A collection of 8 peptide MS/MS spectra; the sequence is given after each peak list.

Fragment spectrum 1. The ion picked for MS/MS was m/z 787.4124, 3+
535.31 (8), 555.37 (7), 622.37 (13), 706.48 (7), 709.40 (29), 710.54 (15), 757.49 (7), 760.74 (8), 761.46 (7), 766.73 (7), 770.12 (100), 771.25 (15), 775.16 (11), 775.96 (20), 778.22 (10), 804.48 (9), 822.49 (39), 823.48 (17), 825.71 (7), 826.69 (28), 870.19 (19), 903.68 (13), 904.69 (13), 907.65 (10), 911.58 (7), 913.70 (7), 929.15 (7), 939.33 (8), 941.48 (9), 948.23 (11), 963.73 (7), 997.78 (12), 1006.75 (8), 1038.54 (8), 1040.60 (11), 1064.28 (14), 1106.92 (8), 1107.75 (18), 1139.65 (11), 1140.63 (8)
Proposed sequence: VTQLLDQLEVGENVISSSVDSK - probable
Modifications: none; Calculated mass: 2359.2118 Da; Precursor error: +1.5 ppm
Labelled peaks:
y5	535.31
y6 +S	622.37
y7 +S	709.40
y8 +I	822.49
y17++	903.68
b5	555.37
b8 +DQL	911.58
b9 +E	1040.60
b10 +V	1139.65
b14++	770.12
b15++ +I	826.69
b16++ +S	870.19
b17++ +S	913.70
b19++ +SV	1006.75
b20++ +D	1064.28
b21++ +S	1107.75
y8-H2O	804.48
b17-H2O++	904.69
b18-H2O++	948.23
b19-H2O++	997.78
y7 isotope	710.54
y8 isotope	823.48
b10 isotope	1140.63

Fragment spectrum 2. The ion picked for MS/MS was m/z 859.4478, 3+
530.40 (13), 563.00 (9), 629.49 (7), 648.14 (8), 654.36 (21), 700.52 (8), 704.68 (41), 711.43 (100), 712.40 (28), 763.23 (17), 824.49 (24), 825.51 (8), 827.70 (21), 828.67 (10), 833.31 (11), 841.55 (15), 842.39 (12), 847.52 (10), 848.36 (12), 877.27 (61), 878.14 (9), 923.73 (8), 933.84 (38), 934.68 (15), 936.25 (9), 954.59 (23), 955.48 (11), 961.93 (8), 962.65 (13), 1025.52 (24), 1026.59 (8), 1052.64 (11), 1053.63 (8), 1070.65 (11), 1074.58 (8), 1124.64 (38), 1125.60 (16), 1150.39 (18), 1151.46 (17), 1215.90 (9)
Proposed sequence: AGGVQEDALLAVSTLVEVLGDNFMK - probable
Modifications: none; Calculated mass: 2575.3204 Da; Precursor error: +0.5 ppm
Labelled peaks:
y5	654.36
y6 +G	711.43
y7 +L	824.49
y8 +V	923.73
y9 +E	1052.64
b9	841.55
b10 +L	954.59
b11 +A	1025.52
b12 +V	1124.64
b12++	563.00
b16++	763.23
b17++ +E	827.70
b18++ +V	877.27
b19++ +L	933.84
b23++	1150.39
b14-H2O++	648.14
b15-H2O++	704.68
a7	629.49
a8	700.52
b24++ or y23-H2O++	1215.90
y6 isotope	712.40
y7 isotope	825.51
b10 isotope	955.48
b11 isotope	1026.59
y9 isotope	1053.63
b12 isotope	1125.60

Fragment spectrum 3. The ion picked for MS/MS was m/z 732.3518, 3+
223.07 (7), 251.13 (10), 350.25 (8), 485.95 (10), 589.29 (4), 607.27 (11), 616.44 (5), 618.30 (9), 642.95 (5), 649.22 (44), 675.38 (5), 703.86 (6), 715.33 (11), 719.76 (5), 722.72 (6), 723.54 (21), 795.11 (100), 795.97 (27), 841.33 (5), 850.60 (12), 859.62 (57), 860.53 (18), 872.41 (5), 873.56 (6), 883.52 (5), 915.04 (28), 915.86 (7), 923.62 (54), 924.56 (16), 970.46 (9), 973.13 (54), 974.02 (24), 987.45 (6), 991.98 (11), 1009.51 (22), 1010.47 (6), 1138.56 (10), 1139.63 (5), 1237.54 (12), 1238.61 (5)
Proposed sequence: SYVQEPYMNLPSNSHISTK - probable
Modifications: none; Calculated mass: 2194.0365 Da; Precursor error: -1.3 ppm
Labelled peaks:
y8	873.56
y9 +P	970.46
y9++	485.95
y14++	795.11
y15++ +E	859.62
y16++ +Q	923.62
y17++ +V	973.13
y17+++	649.22
b2 +SY	251.13
b3 +V	350.25
b5 +QE	607.27
y15-H2O++	850.60
b5-H2O	589.29
a2	223.07

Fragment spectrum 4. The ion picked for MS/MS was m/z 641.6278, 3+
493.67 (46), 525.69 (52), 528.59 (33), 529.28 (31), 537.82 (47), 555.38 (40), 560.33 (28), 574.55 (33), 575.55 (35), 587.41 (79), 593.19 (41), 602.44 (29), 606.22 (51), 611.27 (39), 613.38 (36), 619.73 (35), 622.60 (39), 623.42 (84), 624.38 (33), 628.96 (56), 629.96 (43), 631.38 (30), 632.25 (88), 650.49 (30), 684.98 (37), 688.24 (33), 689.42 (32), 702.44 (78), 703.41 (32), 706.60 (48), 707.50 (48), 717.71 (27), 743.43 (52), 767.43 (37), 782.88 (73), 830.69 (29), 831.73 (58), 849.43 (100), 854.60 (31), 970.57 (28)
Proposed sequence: STNSPSWNEAFFFNFK - probable
Modifications: none; Calculated mass: 1921.8635 Da; Precursor error: -1.0 ppm
Labelled peaks:
y4	555.38
y5 +F	702.44
y6 +F	849.43
y8++ +EA	525.69
y12++	767.43
b10++	537.82
b11++ +F	611.27
b12++ +F	684.98
b11-H2O++	602.44
y5 isotope	703.41

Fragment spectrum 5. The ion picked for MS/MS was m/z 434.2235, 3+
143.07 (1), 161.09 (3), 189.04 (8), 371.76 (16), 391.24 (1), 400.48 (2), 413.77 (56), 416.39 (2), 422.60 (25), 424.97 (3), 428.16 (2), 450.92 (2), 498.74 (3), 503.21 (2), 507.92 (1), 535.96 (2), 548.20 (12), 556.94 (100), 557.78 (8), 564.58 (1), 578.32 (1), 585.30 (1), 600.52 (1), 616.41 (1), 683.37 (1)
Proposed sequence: TSPTDLMIHASK - probable
Modifications: none; Calculated mass: 1299.6493 Da; Precursor error: -0.5 ppm
Labelled peaks:
y7++	400.48
y10++ +PTD	556.94
y10+++	371.76
b2 +TS	189.04
b9++	498.74
a2	161.09
y10-H2O++ or y10-NH3++	548.20

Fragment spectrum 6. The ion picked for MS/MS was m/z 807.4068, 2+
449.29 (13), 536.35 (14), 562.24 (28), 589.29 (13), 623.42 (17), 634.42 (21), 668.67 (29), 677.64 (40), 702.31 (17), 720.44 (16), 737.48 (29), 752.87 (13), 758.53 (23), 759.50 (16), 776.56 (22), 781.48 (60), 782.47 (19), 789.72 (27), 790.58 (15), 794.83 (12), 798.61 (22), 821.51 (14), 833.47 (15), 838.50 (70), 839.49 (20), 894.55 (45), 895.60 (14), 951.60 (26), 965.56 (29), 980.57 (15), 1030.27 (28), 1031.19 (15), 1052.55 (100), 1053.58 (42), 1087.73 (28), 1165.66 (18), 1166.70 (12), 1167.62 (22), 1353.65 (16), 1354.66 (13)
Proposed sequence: FLWDTITNSFQNK - probable
Modifications: none; Calculated mass: 1612.7886 Da; Precursor error: +6.5 ppm
Labelled peaks:
y4	536.35
y5 +S	623.42
y6 +N	737.48
y7 +T	838.50
y8 +I	951.60
y9 +T	1052.55
y10 +D	1167.62
y11++ +W	677.64
b4	562.24
b6 +TI	776.56
y6-NH3	720.44
y7-NH3	821.51
b6-H2O	758.53
y11 or b11	1353.65
parent-H2O++	798.61
y7 isotope	839.49
y9 isotope	1053.58

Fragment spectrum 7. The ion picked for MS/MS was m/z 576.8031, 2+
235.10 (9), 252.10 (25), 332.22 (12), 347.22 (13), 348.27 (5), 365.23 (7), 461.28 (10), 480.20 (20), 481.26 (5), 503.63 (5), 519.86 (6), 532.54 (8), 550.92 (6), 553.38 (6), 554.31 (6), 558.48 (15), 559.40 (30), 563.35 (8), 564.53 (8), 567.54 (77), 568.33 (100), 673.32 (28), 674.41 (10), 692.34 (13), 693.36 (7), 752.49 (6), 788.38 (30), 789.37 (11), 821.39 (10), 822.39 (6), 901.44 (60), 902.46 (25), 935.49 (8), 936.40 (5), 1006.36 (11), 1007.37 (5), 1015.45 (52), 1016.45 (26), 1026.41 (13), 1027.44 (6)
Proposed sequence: HNLDVLENAK - secure
Modifications: none; Calculated mass: 1151.5935 Da; Precursor error: -1.6 ppm
Labelled peaks:
y3 +NAK	332.22
y4 +E	461.28
y6 +VL	673.32
y7 +D	788.38
y8 +L	901.44
y9 +N	1015.45
b2 +HN	252.10
b3 +L	365.23
b4 +D	480.20
b6 +VL	692.34
b7 +E	821.39
b8 +N	935.49
b9 +A	1006.36
b2-NH3	235.10
b3-H2O	347.22
parent-H2O++	567.54
b4 isotope	481.26
y6 isotope	674.41
b6 isotope	693.36
y7 isotope	789.37
b7 isotope	822.39
y8 isotope	902.46
b8 isotope	936.40
b9 isotope	1007.37
y9 isotope	1016.45

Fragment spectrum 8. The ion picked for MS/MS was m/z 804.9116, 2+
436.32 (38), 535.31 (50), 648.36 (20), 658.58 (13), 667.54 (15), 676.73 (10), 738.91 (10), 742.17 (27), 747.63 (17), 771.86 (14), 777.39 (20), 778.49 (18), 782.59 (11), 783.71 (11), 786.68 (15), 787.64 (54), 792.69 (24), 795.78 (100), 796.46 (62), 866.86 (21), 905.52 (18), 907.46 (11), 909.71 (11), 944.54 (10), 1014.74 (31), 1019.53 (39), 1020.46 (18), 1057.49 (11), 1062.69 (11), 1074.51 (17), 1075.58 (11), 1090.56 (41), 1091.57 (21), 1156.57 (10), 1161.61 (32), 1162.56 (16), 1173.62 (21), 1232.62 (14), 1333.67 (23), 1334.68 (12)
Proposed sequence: FQTAAANQEIVFNR - secure
Modifications: none; Calculated mass: 1607.8056 Da; Precursor error: +1.9 ppm
Labelled peaks:
y3 +FNR	436.32
y4 +V	535.31
y5 +I	648.36
y6 +E	777.39
y7 +Q	905.52
y8 +N	1019.53
y9 +A	1090.56
y10 +A	1161.61
y11 +A	1232.62
y12 +T	1333.67
y12++	667.54
b10	1074.51
b11 +V	1173.62
b10-NH3	1057.49
b11-NH3	1156.57
parent-H2O++	795.78
y8 isotope	1020.46
b10 isotope	1075.58
y9 isotope	1091.57
y10 isotope	1162.56
y12 isotope	1334.68

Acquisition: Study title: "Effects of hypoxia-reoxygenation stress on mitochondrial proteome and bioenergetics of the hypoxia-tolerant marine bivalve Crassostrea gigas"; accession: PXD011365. Biological source: Magallana gigas. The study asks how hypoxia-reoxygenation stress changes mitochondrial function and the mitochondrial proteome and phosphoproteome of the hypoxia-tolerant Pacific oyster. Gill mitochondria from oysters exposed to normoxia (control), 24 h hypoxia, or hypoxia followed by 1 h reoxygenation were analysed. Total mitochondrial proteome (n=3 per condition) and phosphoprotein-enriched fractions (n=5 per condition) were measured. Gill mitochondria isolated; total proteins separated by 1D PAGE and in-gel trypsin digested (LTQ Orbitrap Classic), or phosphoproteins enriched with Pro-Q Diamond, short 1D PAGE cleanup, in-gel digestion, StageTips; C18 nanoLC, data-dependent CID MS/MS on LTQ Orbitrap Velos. Cleaved with trypsin. MS2 resolution: low (0.5 m/z tolerance).